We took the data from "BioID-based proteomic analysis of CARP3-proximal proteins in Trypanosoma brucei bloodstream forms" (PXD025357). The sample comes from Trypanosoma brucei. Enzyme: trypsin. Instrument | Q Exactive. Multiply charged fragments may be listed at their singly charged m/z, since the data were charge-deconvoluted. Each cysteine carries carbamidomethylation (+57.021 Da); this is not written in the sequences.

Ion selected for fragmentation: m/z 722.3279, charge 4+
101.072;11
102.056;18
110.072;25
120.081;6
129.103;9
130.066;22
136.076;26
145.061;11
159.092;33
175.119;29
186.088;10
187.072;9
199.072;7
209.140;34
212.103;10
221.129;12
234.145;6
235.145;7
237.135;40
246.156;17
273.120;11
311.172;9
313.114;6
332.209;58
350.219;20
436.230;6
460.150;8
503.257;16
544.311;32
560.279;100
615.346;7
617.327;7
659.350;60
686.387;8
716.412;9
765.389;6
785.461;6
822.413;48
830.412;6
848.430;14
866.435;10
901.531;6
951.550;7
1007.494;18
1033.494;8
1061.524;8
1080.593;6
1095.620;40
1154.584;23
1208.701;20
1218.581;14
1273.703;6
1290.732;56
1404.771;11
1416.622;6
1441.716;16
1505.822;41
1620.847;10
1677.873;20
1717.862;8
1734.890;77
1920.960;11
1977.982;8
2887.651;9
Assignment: QSNM[Oxidation]SEESGGEGGDTNPLEHVGVVERR
How sure: 0.90
Competing matches: none close
PTMs: oxidation on M4
Theoretical neutral mass: 2885.2846 Da
Precursor error: -0.7 ppm
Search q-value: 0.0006
Taxon: Trypanosoma brucei
Precursor neutral mass: 2885.282 Da
Annotation: 175.12 y1 +R, 951.55 y8, 1080.59 y9 +E, 1290.73 y11 +PL, 1404.77 y12 +N, 1505.82 y13 +T, 1620.85 y14 +D, 1677.87 y15 +G, 1734.89 y16 +G, 1920.96 y18 +GE, 1977.98 y19 +G, 1273.70 y11-17, 1717.86 y16-17, 199.07 b2-17, 313.11 b3-17, 460.15 b4-17, 101.07 a1, 102.06 immonium E, 110.07 immonium H